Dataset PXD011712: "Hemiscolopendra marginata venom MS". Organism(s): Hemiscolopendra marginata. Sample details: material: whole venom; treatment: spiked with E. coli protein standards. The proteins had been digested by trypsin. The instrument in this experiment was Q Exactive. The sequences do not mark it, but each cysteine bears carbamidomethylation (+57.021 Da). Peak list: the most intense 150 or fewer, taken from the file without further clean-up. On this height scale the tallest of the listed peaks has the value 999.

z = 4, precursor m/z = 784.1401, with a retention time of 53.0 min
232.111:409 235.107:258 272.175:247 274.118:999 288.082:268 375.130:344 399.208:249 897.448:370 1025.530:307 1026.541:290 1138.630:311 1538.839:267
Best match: VDGDFLLSWICVDFGDGVIKENAAIHSR
How sure: 0.60
Other possibilities: none
Ions assigned: 288.082 = int(DGD), 399.208 = y3, 897.448 = y8, 1025.530 = y9, 1026.541 = y9 iso1, 1138.630 = y10